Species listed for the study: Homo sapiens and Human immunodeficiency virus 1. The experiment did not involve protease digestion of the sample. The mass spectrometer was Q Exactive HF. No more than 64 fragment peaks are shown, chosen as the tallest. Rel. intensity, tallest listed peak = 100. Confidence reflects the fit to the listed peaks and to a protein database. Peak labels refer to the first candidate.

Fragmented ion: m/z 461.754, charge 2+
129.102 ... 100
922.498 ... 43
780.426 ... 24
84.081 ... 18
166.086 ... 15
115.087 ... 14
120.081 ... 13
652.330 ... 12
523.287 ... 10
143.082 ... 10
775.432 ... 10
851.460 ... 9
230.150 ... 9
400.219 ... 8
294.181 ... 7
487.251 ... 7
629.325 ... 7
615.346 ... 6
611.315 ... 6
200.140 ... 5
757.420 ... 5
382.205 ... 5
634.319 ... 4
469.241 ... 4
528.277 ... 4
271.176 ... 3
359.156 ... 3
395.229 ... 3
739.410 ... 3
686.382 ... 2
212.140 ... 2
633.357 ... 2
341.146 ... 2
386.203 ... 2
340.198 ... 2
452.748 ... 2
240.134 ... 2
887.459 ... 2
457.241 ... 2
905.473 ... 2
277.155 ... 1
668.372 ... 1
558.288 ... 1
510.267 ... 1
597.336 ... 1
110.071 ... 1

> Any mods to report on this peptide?
No modification to report.

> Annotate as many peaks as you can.
166.086 is y1 +F, 294.181 is y2 +K, 395.229 is y3 +T, 523.287 is y5 +GA, 652.330 is y6 +E, 780.426 is y7 +K, 851.460 is y8 +A, 143.082 is b2 +AA, 271.176 is b3 +K, 400.219 is b4 +E, 457.241 is b5 +G, 528.277 is b6 +A, 629.325 is b7 +T, 757.420 is b8 +K, 277.155 is y2-NH3, 634.319 is y6-H2O, 382.205 is b4-H2O, 510.267 is b6-H2O, 611.315 is b7-H2O, 739.410 is b8-H2O, 115.087 is a2, 452.748 is precursor-H2O++, 922.498 is precursor, 200.140 is int AK, 212.140 is int TK-H2O, 230.150 is int TK, 359.156 is int EGAT, 386.203 is int AKEG, 84.081 is immonium K-NH3, 120.081 is immonium F

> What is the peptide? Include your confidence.
AAKEGATKF
Est. probability: 0.99

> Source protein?
ADP-ribosylation factor GTPase-activating protein 1 (ARFGAP1, Q8N6T3, Homo sapiens), residues 224 to 232.

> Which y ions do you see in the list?
y1, y2, y3, y5, y6, y7 and y8.

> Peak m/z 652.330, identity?
At m/z 652.330 the ion is y6, which denotes the last 6 residues (EGATKF), charge 1+.

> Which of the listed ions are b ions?
b2, b3, b4, b5, b6, b7 and b8.